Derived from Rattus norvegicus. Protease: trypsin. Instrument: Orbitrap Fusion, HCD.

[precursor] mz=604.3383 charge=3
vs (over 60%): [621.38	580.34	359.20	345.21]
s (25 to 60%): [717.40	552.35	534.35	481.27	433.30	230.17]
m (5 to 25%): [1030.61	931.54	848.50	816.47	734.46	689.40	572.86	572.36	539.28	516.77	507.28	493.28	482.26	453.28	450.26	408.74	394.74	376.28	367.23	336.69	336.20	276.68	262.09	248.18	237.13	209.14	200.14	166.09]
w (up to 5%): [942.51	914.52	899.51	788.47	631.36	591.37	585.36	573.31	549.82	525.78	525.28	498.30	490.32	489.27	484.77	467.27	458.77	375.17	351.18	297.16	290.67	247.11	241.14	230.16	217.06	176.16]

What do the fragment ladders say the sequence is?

For precursor m/z 604.3383 and charge 3+: neutral mass 1809.993 Da.

The y series is read from the C-terminus and starts from water plus a proton (19.018):
y1 376.28: +357.26 = K(+229.16)
y2 433.30: +57.02 = G
y3 534.35: +101.05 = T
y4 621.38: +87.03 = S
y5 734.46: +113.08 = L/I
y6 848.50: +114.04 = N
Gap from the last y ion to MH+: 962.50 = a gap, not read here

With a proton (1.007) as the starting point, the b ladder from the N-terminus reads:
b1 367.23: +366.22 = H with the terminal +229.16
b2 481.27: +114.04 = N
b3 580.34: +99.07 = V
b4 717.40: +137.06 = H
b5 816.47: +99.07 = V

Joining the ladders at b 816.47 and y 848.50: 147.04 = M(+15.99)

[TMT6plex]-HNVHVM[Oxidation]NISTGK[TMT6plex], calculated mass 1809.993 Da, is the peptide that was matched. The mass differences alone cannot distinguish L from I.

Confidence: 99%
Peak annotations:
- 209.14: internal VH-CO
- 230.17: whole tag
- 237.13: internal VH
- 241.14: b2^2+
- 247.11: internal VM[Oxidation]
- 262.09: internal M[Oxidation]N
- 290.67: b3^2+
- 336.20: internal VHV
- 351.18: internal NVH
- 359.20: b4^2+
- 367.23: b1
- 375.17: internal M[Oxidation]NI
- 376.28: y1
- 408.74: b5^2+
- 433.30: y2
- 453.28: a2
- 481.27: b2
- 482.26: b6^2+
- 489.27: y7-H2O^2+
- 534.35: y3
- 539.28: b7^2+
- 552.35: a3
- 580.34: b3
- 621.38: y4
- 689.40: a4
- 717.40: b4
- 734.46: y5
- 788.47: a5
- 816.47: b5
- 848.50: y6
- 899.51: b6-CH4SO
- 931.54: y7-CH4SO
- 1030.61: y8-CH4SO